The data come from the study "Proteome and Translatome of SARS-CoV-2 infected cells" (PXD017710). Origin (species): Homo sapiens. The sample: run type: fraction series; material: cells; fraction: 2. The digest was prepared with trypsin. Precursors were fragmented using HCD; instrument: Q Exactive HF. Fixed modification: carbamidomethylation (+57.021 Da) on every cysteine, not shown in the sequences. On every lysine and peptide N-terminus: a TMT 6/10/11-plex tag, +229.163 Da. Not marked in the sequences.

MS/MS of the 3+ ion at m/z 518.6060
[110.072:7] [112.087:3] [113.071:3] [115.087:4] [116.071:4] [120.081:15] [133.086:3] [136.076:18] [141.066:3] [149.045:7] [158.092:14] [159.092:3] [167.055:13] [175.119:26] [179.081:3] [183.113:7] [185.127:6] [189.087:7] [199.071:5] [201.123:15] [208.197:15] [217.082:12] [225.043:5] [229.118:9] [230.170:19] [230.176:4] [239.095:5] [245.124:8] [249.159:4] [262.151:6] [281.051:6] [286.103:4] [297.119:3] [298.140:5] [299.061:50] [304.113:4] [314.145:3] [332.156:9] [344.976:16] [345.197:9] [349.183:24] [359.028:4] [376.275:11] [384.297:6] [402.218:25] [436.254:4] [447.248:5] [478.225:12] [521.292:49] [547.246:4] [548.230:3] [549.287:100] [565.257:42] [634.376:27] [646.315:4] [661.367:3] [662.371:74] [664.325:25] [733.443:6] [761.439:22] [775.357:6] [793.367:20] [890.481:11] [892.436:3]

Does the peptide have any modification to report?
Nope.

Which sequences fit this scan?
1. DGFLVEVSESSR | 0.99

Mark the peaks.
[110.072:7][?] [112.087:3][imm R-NH3] [113.071:3][?] [115.087:4][?] [116.071:4][?] [120.081:15][imm F] [133.086:3][?] [136.076:18][?] [141.066:3][?] [149.045:7][?] [158.092:14][y1-NH3] [159.092:3][?] [167.055:13][?] [175.119:26][y1] [179.081:3][?] [183.113:7][?] [185.127:6][?] [189.087:7][internal SE-CO] [199.071:5][internal SE-H2O] [201.123:15][internal VE-CO] [208.197:15][?] [217.082:12][internal SE] [225.043:5][?] [229.118:9][internal VE] [230.170:19][cleaved tag] [230.176:4][?] [239.095:5][?] [245.124:8][y2-NH3] [249.159:4][?] [262.151:6][y2] [281.051:6][?] [286.103:4][internal SES-H2O] [297.119:3][?] [298.140:5][?] [299.061:50][?] [304.113:4][internal SES] [314.145:3][?] [332.156:9][y3-NH3] [344.976:16][?] [345.197:9][b1] [349.183:24][y3] [359.028:4][?] [376.275:11][?] [384.297:6][?] [402.218:25][b2] [436.254:4][?] [447.248:5][?] [478.225:12][y4] [521.292:49][a3] [547.246:4][y5-H2O] [548.230:3][y5-NH3] [549.287:100][b3] [565.257:42][y5] [634.376:27][a4] [646.315:4][y6-H2O] [661.367:3][?] [662.371:74][b4] [664.325:25][y6] [733.443:6][a5] [761.439:22][b5] [775.357:6][y7-H2O] [793.367:20][y7] [890.481:11][b6] [892.436:3][y8]